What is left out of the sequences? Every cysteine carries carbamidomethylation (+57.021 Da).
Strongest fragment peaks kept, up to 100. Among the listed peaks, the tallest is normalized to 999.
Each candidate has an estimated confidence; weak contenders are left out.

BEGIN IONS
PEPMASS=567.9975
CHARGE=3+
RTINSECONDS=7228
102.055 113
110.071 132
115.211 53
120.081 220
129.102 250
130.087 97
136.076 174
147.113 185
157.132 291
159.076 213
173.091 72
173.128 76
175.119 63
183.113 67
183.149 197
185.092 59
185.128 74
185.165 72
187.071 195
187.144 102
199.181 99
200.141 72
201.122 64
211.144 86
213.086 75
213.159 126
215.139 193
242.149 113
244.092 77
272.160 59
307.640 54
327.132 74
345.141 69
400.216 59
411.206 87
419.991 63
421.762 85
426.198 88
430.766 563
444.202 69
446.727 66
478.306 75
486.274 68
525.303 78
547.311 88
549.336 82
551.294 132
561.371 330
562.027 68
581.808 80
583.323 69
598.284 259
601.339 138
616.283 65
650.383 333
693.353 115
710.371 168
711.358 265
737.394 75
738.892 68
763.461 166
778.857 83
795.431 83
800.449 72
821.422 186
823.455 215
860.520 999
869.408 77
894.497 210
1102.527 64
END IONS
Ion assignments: 147.11: y1 +K | 478.31: y4 +FAL | 549.34: y5 +A | 650.38: y6 +T | 763.46: y7 +L | 860.52: y8 +P | 430.77: y8²⁺ | 187.07: b2 +DA | 244.09: b3 +G | 345.14: b4 +T | 444.20: b5 +V | 616.28: b7 +AT | 129.10: y1-H2O | 130.09: y1-NH3 | 421.76: y8-H2O²⁺ | 327.13: b4-H2O | 426.20: b5-H2O | 598.28: b7-H2O | 711.36: b8-H2O | 159.08: a2 | 157.13: internal AL-CO | 173.09: internal AT | 173.13: internal TV-CO | 183.11: internal TV-H2O | 183.15: internal LP-CO | 185.13: internal AL | 187.14: internal TL-CO | 201.12: internal TV | 211.14: internal LP | 215.14: internal TL | 272.16: internal TVA | 120.08: immonium F
Leading candidate: DAGTVATLLPLTAFALK
Est. probability: 0.99
Modified residues: none; Error: -0.4 ppm; Cleavages seen: 11 of 16; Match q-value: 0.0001; Species: Bacteroides intestinalis

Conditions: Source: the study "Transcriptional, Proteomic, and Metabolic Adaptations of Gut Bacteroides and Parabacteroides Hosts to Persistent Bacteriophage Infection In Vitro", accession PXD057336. enzyme=trypsin. The mass spectrometer used was Orbitrap Exploris 480, with HCD as the fragmentation method.